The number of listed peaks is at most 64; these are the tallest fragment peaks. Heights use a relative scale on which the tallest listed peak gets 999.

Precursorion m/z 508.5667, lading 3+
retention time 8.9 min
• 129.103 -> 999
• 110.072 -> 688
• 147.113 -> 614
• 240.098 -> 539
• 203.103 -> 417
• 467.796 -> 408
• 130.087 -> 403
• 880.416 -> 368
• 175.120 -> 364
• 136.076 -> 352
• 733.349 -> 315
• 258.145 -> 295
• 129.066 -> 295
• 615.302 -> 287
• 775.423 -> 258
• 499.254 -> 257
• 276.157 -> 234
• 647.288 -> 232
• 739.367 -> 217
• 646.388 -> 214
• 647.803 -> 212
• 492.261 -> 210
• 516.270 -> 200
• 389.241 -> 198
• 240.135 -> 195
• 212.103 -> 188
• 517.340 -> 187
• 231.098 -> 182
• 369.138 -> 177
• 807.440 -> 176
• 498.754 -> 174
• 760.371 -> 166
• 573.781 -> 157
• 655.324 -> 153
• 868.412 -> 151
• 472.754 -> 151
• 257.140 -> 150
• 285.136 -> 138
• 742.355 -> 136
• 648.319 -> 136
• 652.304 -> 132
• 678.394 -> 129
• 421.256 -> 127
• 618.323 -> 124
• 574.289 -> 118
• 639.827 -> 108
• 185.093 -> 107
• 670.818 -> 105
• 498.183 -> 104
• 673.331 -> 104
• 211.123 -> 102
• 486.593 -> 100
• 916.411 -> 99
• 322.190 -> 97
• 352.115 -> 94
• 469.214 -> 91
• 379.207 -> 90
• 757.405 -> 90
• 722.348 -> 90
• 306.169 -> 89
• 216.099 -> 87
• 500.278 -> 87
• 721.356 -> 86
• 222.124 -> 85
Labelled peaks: {"110.07": "H immonium", "175.12": "y1", "203.10": "a2", "231.10": "b2", "322.19": "y2", "421.26": "y3", "472.75": "y7 2+", "516.27": "y8 2+", "573.78": "y9 2+", "678.39": "y5", "807.44": "y6"}
Hits: {"TEM(ox)DSHEEKVFR": "almost certain"}
PTMs: oxidation on M3
Elemental formula: C63H98N18O24S
Error: +4.0 ppm
Explained intensity: 20%
Bonds covered: 9 of 11
Protein: Coatomer subunit delta (ARCN1, P48444)
Position in protein: 134-145
Specificity: one end was not made by the enzyme
Order not shown by the fragments: T1-E2, E8-K9

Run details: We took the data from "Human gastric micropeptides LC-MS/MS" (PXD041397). Source species: Homo sapiens. Tissue powder lysed in urea/thiourea buffer, ultrafiltration (3-10 kDa and <3 kDa fractions), trypsin digestion, C18 nanoLC, Orbitrap data-dependent MS/MS. Protein digestion was performed with trypsin. Spectra from Orbitrap Fusion Lumos.